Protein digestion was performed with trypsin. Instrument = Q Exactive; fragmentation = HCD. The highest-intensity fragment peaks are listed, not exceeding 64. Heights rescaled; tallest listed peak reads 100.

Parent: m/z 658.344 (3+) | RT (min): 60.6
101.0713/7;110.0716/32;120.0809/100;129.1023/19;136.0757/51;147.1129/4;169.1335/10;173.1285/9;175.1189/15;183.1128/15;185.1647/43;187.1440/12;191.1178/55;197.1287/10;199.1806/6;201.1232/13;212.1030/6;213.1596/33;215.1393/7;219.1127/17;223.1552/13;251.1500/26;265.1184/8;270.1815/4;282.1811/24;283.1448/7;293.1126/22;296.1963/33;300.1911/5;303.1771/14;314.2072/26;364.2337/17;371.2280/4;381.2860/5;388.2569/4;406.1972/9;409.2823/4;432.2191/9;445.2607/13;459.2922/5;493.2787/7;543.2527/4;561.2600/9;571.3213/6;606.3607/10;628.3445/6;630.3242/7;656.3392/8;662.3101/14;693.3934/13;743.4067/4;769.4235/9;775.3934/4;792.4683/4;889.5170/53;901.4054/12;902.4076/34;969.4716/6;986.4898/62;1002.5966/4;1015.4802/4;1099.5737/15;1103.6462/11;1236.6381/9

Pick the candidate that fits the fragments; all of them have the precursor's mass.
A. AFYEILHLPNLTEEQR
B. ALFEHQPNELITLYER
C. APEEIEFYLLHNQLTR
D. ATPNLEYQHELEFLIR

Chosen: A (AFYEILHLPNLTEEQR). How many b and y ions does each candidate match? 10 for A, 1 for B, 1 for C and 1 for D.

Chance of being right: 99%
What each peak is: 120.0809 imm F; 986.4898 y(8); 191.1178 a(2); 136.0757 imm Y; 110.0716 imm H; 251.1500 int. LH; 293.1126 int. YE; 219.1127 b(2); 364.2337 int. ILH; 175.1189 y(1); 1099.5737 y(9); 303.1771 y(2); 662.3101 y(5); 223.1552 int. LH-CO; 187.1440 int. LT-CO; 197.1287 int. LT-H2O; 1236.6381 y(10); 432.2191 y(3); 406.1972 int. YEI; 561.2600 y(4); 265.1184 int. YE-CO; 215.1393 int. LT; 493.2787 int. EILH; 101.0713 imm Q; 969.4716 y(8)-NH3; 212.1030 int. PN; 775.3934 y(6); 543.2527 y(4)-H2O